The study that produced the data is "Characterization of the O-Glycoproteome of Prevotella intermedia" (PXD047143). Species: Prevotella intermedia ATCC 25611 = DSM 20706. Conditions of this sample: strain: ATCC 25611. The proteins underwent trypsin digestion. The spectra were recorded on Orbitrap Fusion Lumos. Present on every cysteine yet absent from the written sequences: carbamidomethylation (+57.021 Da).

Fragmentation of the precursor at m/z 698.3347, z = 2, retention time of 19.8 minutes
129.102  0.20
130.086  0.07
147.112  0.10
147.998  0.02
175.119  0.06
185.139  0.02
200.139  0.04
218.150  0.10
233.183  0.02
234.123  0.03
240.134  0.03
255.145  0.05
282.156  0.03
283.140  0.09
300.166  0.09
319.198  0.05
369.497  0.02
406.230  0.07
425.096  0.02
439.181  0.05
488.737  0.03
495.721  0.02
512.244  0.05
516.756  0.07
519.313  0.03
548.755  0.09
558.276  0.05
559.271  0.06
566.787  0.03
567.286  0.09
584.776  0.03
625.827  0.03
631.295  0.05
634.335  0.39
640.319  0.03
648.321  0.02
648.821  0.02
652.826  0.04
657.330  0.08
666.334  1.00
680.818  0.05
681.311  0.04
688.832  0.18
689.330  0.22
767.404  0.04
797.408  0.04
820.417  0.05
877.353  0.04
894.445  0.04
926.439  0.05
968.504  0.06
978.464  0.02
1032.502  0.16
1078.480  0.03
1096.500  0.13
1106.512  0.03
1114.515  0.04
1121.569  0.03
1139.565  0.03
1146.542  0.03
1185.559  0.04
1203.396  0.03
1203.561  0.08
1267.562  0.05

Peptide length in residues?
Number of residues: 13.

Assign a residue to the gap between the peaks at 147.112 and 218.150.
A difference of 71.038 is observed; it matches alanine (A), residue mass 71.037.

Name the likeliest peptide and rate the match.
KGNPDM(ox)AM(ox)LSTAK (99%)

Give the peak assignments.
* 147.11 = y1
* 218.15 = y2
* 319.20 = y3
* 406.23 = y4
* 519.31 = y5
* 1096.50 = y10
* 548.76 = y10^2
* 1267.56 = y12
* 300.17 = b3
* 512.24 = b5
* 877.35 = b8
* 439.18 = b8^2
* 495.72 = b9^2
* 129.10 = y1-H2O
* 130.09 = y1-NH3
* 200.14 = y2-H2O
* 820.42 = y8-CH4SO
* 1032.50 = y10-CH4SO
* 1078.48 = y10-H2O
* 516.76 = y10-CH4SO^2
* 1146.54 = y11-CH4SO
* 1203.56 = y12-CH4SO
* 282.16 = b3-H2O
* 283.14 = b3-NH3
* 926.44 = b9-CH4SO
* 1114.52 = b11-CH4SO
* 1185.56 = b12-CH4SO
* 666.33 = p-CH4SO^2
* 689.33 = p-H2O^2